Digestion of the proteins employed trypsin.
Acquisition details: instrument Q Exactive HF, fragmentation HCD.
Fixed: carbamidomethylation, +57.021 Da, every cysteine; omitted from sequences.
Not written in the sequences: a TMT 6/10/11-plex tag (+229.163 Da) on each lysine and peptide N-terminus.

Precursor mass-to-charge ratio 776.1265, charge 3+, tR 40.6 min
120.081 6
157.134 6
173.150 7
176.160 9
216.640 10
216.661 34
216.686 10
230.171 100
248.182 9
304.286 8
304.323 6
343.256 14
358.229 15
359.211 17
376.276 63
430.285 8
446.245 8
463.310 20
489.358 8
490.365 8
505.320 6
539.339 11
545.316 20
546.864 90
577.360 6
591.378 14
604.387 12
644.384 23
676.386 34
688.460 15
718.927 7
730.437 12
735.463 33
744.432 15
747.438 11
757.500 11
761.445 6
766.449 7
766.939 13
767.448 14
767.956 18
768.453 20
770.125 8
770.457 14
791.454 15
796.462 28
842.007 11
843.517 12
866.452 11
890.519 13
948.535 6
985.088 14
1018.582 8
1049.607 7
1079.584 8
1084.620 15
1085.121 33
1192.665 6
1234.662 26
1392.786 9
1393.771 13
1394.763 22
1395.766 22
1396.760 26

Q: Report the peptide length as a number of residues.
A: It contains 14 residues.

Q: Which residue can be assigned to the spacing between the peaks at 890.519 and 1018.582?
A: The residue mass of glutamine (Q) is 128.059, which matches the gap of 128.063.

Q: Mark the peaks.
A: 376.276 y1 +K | 539.339 y2 +Y | 735.463 y4 +PV | 546.864 y5^2+ +K | 604.387 y6^2+ +D | 718.927 y8^2+ +QT | 768.453 y9^2+ +V | 842.007 y10^2+ +F | 359.211 b1 +E | 446.245 b2 +S | 545.316 b3 +V | 644.384 b4 +V | 791.454 b5 +F | 890.519 b6 +V | 1018.582 b7 +Q | 1234.662 b9 +TD | 796.462 b10^2+ +K | 770.125 p-H2O^3+ | 770.457 p-NH3^3+ | 120.081 F immonium | 230.171 cleaved tag

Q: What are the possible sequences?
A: ESVVFVQTDKPVYK (confidence 99%)

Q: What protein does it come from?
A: Murinoglobulin-1 (Mug1, Q03626), residues 126 to 139; the same sequence is also encoded elsewhere (other genes: 1).

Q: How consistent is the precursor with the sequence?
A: Taking 776.1257 as the calculated m/z, the error equals +1.0 ppm.